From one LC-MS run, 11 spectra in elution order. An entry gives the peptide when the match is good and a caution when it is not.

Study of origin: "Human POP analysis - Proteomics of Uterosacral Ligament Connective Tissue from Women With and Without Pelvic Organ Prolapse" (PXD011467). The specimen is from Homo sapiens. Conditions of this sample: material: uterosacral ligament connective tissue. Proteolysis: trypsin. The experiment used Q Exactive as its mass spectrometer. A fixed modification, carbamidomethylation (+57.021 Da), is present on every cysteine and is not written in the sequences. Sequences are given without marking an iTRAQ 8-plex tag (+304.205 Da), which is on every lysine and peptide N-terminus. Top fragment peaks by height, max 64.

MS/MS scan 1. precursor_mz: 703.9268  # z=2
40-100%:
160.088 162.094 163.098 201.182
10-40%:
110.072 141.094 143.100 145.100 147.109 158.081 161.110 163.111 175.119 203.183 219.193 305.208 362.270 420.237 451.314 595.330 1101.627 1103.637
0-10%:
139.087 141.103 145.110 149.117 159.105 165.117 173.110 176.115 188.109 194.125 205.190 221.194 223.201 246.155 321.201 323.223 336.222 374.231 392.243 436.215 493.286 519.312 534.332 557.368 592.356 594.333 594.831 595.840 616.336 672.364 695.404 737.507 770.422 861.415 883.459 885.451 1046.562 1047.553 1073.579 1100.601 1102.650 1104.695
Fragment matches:
451.314 → y1 +K
392.243 → b1 +S
493.286 → b2 +T
592.356 → b3 +V
420.237 → b6-H2O++
110.072 → Imm-H
Best candidate: STVHGAVK - 0.45; or SHSIVQK - 0.05
The evidence is split between these peptides.

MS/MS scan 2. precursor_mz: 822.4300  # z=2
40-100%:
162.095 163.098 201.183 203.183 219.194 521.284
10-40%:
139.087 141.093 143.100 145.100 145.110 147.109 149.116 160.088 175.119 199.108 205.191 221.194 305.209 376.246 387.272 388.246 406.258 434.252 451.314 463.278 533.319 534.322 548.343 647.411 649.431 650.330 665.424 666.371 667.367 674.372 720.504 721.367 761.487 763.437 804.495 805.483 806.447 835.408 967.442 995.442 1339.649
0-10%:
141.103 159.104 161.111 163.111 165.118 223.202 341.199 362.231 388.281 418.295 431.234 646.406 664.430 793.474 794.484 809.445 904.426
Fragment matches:
451.314 → y1 +K
809.445 → y4 +CPT
406.258 → b1 +T
521.284 → b2 +D
650.330 → b3 +E
721.367 → b4 +A
835.408 → b5 +N
995.442 → b6 +C
967.442 → a6
Best candidate: TDEANCPTK - 0.90
Theoretical neutral mass: 1642.8446 Da; Explained intensity: 14%; Bond coverage: 7 of 8

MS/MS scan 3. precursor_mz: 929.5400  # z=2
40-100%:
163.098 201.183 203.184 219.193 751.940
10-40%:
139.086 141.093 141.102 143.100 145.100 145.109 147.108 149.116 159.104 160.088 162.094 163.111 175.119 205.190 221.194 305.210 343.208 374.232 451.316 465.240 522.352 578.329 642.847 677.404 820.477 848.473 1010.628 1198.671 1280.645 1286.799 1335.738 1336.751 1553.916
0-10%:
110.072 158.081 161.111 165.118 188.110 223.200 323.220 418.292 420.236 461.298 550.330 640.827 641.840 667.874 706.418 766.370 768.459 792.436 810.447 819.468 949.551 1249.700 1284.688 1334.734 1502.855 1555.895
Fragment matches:
451.316 → y1 +K
522.352 → y2 +A
848.473 → y5 +PND
465.240 → b1 +C
578.329 → b2 +I
1010.628 → b3 +K
1336.751 → b6 +PND
550.330 → a2
305.210 → cleaved tag
Best candidate: CIKPNDAK - 0.90
Theoretical neutral mass: 1857.0910 Da; Explained intensity: 14%; Bond coverage: 5 of 7

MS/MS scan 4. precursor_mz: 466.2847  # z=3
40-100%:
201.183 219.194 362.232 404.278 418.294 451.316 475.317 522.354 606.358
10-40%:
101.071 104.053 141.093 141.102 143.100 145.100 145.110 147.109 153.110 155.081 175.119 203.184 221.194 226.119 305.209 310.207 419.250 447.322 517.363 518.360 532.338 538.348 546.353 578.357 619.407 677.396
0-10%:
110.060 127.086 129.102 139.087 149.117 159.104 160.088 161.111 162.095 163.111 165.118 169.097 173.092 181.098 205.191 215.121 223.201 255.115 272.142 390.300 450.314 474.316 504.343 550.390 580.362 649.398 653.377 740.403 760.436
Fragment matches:
451.316 → y1 +K
522.354 → y2 +A
619.407 → y3 +P
310.207 → y3++
362.232 → b1 +G
475.317 → b2 +L
606.358 → b3 +M
677.396 → b4 +A
504.343 → y2-H2O
760.436 → b5-H2O
447.322 → a2
578.357 → a3
649.398 → a4
104.053 → Imm-M
305.209 → cleaved tag
Best candidate: GLMATPAK - 0.99
Theoretical neutral mass: 1395.8369 Da; Explained intensity: 43%; Bond coverage: 7 of 7

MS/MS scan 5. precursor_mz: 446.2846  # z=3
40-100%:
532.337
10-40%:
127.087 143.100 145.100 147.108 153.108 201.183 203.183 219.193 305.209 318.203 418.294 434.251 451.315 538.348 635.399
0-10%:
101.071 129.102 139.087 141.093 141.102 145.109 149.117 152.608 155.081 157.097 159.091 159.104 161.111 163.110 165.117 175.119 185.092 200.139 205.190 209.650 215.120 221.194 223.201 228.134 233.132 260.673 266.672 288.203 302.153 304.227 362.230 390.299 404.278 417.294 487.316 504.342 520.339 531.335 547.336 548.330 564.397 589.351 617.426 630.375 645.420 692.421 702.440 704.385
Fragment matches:
451.315 → y1 +K
538.348 → y2 +S
635.399 → y3 +P
318.203 → y3++
692.421 → y4 +G
418.294 → b1 +L
532.337 → b2 +N
645.420 → b3 +I
702.440 → b4 +G
520.339 → y2-H2O
260.673 → y2-H2O++
390.299 → a1
504.342 → a2
617.426 → a3
127.087 → internal GP-CO
155.081 → internal GP
157.097 → internal PS-CO
185.092 → internal PS
200.139 → internal NI-CO
228.134 → internal NI
305.209 → cleaved tag
Best candidate: LNIGPSK - 0.99
Theoretical neutral mass: 1335.8336 Da; Explained intensity: 55%; Bond coverage: 6 of 6

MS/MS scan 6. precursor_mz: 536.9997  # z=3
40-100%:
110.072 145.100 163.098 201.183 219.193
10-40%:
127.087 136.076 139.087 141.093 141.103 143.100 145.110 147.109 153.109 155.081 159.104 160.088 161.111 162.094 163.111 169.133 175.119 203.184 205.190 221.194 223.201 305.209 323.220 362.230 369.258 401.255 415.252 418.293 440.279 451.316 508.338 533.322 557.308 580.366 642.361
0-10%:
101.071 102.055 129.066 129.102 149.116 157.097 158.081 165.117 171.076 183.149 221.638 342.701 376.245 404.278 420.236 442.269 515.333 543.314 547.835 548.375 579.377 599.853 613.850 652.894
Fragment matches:
175.119 → y1 +R
515.333 → y4 +LIN
418.293 → b1 +I
533.322 → b2 +D
547.835 → b4++ +KE
102.055 → Imm-E
305.209 → cleaved tag
Best candidate: IDKELINR - 0.90
Theoretical neutral mass: 1607.9820 Da; Explained intensity: 10%; Bond coverage: 4 of 7

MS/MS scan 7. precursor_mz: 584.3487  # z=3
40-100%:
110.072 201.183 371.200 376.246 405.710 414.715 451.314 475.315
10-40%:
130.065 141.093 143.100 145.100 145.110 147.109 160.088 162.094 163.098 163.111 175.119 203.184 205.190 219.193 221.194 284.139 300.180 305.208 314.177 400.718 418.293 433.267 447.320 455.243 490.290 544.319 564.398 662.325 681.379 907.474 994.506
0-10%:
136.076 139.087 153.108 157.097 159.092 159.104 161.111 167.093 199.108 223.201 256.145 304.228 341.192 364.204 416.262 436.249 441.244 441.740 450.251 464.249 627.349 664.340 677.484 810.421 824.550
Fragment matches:
451.314 → y1 +K
564.398 → y2 +I
677.484 → y3 +L
824.550 → y4 +F
433.267 → b1 +Q
490.290 → b2 +G
627.349 → b3 +H
314.177 → b3++
371.200 → b4++ +N
414.715 → b5++ +S
464.249 → b6++ +V
405.710 → b5-H2O++
455.243 → b6-H2O++
110.072 → Imm-H
Best candidate: QGHNSVFLIK - 0.99
Theoretical neutral mass: 1750.0351 Da; Explained intensity: 32%; Bond coverage: 9 of 9

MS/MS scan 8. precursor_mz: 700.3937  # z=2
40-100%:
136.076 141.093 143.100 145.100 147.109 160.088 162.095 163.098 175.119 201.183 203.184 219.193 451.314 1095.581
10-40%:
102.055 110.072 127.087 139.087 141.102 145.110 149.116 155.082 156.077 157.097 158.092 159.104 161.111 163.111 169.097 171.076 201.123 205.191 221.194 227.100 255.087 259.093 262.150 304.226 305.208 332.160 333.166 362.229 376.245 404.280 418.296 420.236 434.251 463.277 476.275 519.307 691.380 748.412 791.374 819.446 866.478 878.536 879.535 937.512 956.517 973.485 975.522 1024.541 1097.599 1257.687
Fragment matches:
175.119 → y1 +R
866.478 → y8
937.512 → y9 +A
1024.541 → y10 +S
376.245 → b1 +A
463.277 → b2 +S
158.092 → y1-NH3
691.380 → precursor-H2O++
136.076 → Imm-Y
Best candidate: ASAGSYISALR - 0.90
Theoretical neutral mass: 1398.7774 Da; Explained intensity: 14%; Bond coverage: 4 of 10

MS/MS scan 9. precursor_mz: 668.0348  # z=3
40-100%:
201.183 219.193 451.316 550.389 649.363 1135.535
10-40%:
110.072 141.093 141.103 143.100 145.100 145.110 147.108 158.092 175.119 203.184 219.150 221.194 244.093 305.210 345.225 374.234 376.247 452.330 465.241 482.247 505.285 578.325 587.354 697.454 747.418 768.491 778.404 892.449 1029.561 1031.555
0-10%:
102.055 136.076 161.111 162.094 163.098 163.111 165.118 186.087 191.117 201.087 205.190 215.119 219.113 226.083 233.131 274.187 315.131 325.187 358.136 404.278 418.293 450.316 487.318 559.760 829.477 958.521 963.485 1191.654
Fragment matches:
451.316 → y1 +K
550.389 → y2 +V
697.454 → y3 +F
768.491 → y4 +A
465.241 → b1 +C
578.325 → b2 +L
649.363 → b3 +A
778.404 → b4 +E
892.449 → b5 +N
963.485 → b6 +A
1135.535 → b8 +GD
244.093 → internal AGD
315.131 → internal AEN
358.136 → internal NAGD
102.055 → Imm-E
305.210 → cleaved tag
Best candidate: CLAENAGDVAFVK - 0.99
Theoretical neutral mass: 2001.0815 Da; Explained intensity: 41%; Bond coverage: 11 of 12

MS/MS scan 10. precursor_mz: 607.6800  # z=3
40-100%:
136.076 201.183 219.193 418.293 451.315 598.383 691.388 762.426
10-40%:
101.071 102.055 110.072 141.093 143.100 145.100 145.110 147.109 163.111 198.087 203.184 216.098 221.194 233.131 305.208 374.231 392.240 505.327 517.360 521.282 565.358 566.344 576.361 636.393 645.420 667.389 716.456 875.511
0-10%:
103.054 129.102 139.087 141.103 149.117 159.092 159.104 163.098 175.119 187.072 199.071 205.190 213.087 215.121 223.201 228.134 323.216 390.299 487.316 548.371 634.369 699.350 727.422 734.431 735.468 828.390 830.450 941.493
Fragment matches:
451.315 → y1 +K
566.344 → y2 +D
667.389 → y3 +T
830.450 → y4 +Y
418.293 → b1 +L
517.360 → b2 +V
645.420 → b3 +Q
716.456 → b4 +A
390.299 → a1
101.071 → Imm-Q
136.076 → Imm-Y
305.208 → cleaved tag
Best candidate: LVQAFQYTDK - 0.99
Theoretical neutral mass: 1820.0294 Da; Explained intensity: 29%; Bond coverage: 8 of 9

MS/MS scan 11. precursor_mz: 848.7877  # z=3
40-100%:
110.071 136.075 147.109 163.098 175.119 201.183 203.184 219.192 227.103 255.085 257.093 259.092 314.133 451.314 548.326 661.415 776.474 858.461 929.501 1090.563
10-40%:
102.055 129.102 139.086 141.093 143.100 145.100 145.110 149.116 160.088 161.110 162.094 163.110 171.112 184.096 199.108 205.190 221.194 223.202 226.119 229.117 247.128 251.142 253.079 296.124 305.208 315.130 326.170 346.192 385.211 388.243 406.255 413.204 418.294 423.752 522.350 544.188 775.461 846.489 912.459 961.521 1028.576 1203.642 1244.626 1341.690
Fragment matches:
175.119 → y1 +R
858.461 → y8
929.501 → y9 +A
1028.576 → y10 +V
1244.626 → y12 +TD
1341.690 → y13 +P
406.255 → b1 +T
548.326 → b3 +AA
661.415 → b4 +I
775.461 → b5 +N
846.489 → b6 +A
961.521 → b7 +D
1090.563 → b8 +E
1203.642 → b9 +L
385.211 → y3-H2O
912.459 → y9-NH3
296.124 → internal PTD-H2O
314.133 → internal PTD
315.130 → internal AGGE
102.055 → Imm-E
305.208 → cleaved tag
Best candidate: TAAINADELPTDVAGGEVLLDR - 0.99
Theoretical neutral mass: 2543.3386 Da; Explained intensity: 32%; Bond coverage: 13 of 21